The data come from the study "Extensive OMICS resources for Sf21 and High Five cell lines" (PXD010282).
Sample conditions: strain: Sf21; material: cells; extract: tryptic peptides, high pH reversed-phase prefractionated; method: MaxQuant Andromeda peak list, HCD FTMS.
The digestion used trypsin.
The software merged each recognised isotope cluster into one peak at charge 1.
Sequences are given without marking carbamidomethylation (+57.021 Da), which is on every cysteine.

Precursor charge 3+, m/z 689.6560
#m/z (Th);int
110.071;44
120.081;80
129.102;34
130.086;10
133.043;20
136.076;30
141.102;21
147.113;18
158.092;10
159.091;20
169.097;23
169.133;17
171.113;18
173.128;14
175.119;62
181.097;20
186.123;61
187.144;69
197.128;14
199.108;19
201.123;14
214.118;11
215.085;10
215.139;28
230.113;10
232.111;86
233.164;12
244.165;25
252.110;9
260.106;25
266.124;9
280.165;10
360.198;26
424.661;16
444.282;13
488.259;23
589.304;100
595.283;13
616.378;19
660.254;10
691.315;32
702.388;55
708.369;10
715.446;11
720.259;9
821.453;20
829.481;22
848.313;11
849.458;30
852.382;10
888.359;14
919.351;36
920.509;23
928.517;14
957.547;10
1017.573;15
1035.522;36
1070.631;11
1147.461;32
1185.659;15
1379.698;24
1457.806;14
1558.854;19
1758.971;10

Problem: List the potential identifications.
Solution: {"CVYCHQAIDAFITQGQR": 0.99}

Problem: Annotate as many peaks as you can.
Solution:
110.071  H immonium
120.081  F immonium
133.043  a1
136.076  Y immonium
158.092  y1-NH3
175.119  y1
187.144  internal IT-CO
197.128  internal IT-H2O
215.139  internal IT
230.113  internal TQ
232.111  a2
260.106  b2
266.124  internal HQ
360.198  y3
424.661  b6^2
488.259  y4
589.304  y5
702.388  y6
720.259  b5
848.313  b6
849.458  y7
919.351  b7
1035.522  y9
1147.461  b9

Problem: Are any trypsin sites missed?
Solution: No missed cleavages.

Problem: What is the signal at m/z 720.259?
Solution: The ion at m/z 720.259 is b5, corresponding to the first 5 residues (CVYCH), charge 1+.

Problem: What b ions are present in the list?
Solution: b2, b5, b6, b7 and b9.